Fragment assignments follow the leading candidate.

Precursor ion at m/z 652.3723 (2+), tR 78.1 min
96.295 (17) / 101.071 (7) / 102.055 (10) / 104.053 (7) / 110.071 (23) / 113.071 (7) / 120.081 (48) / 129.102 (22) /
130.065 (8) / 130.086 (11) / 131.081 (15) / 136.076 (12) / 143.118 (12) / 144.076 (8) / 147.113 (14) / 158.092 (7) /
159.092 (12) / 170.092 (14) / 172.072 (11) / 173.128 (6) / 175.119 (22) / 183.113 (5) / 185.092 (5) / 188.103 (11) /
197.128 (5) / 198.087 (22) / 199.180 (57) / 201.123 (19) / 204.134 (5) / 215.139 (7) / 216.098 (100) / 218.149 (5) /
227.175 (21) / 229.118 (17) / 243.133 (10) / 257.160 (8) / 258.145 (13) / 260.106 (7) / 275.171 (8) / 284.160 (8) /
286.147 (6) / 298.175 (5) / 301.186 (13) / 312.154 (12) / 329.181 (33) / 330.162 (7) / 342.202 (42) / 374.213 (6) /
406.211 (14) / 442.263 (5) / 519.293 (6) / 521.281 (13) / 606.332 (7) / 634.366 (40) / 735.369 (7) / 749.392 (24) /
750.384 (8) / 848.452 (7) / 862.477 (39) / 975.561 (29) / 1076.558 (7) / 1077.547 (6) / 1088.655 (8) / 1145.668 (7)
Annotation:
y_1 +R: 175.119
y_3 +AQ: 374.213
y_4 +F: 521.281
y_5 +I: 634.366
y_6 +D: 749.392
y_7 +L: 862.477
y_8 +I: 975.561
y_9 +L: 1088.655
y_10 +G: 1145.668
b_2 +(cam)-TG: 216.098
b_3 +L: 329.181
b_4 +I: 442.263
y_1-NH3: 158.092
y_2-NH3: 286.147
b_2-H2O: 198.087
a_1: 131.081
a_2: 188.103
a_3: 301.186
int. LI-CO: 199.180
int. LD-CO: 201.123
int. LI: 227.175
int. LD: 229.118
int. ILD: 342.202
imm. Q: 101.071
imm. F: 120.081
Call: (cam)-TGLILDIFAQR (85%)
Monoisotopic mass: 1302.7296 Da
Precursor mass error: +0.4 ppm
Backbone bonds with an ion: 9 of 10
Protein: GTPase HflX (hflX, P25519)
Neutral mass: 1302.730 Da

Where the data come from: Sampled organism(s): Escherichia coli. Cleavage enzyme: trypsin. Instrument: Q Exactive (fragmentation by HCD).